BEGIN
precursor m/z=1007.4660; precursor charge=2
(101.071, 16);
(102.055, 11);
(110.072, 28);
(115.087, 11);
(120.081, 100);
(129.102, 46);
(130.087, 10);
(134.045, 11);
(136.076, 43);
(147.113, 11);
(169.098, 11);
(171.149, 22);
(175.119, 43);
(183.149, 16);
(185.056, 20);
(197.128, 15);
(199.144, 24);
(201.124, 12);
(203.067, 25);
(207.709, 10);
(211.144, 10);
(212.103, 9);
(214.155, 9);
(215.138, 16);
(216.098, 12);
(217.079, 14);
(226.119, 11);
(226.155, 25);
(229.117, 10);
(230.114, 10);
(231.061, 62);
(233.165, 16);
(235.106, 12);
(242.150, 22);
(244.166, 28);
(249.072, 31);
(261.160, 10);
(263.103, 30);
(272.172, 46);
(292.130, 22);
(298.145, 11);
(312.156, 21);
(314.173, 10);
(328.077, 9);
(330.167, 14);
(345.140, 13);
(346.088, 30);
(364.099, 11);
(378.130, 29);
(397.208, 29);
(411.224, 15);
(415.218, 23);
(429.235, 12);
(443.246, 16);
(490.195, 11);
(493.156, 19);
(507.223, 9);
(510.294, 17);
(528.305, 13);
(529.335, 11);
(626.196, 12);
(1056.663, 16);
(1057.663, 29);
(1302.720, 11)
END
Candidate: VVDTILQNTYQIFDDDD 0.99
PTMs: none
Formula: C88H132N20O34
Mass error: -2.0 ppm
Explained intensity: 44%
Bonds covered: 8 of 16
Source protein: Rho GTPase activator (NCU00553, Q7SF96)
Organism: Neurospora crassa
Stretches of unproven order: L6-I12, F13-D14
Ion assignments: 134.045 -> y1; 249.072 -> y2; 364.099 -> y3; 626.196 -> y5; 199.144 -> b2; 314.173 -> b3; 415.218 -> b4; 528.305 -> b5; 231.061 -> y2-H2O; 346.088 -> y3-H2O; 397.208 -> b4-H2O; 510.294 -> b5-H2O; 171.149 -> a2; 312.156 -> int(DTI-H2O); 330.167 -> int(DTI); 378.130 -> int(FDD); 429.235 -> int(VDTI); 493.156 -> int(FDDD); 507.223 -> int(QNTY); 101.071 -> imm Q; 120.081 -> imm F; 136.076 -> imm Y

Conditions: The sample was sourced from Neurospora crassa. Experimental condition: strain: FGSC 2489; genotype: wild type; medium: Vogel's salts, pre-grown on 2% sucrose; treatment: D-galacturonic acid + L-rhamnose; dose: 1 mM each; time: 2 minute; extract: IMAC phosphopeptide enrichment. The protease used was trypsin. Which instrument? Q Exactive.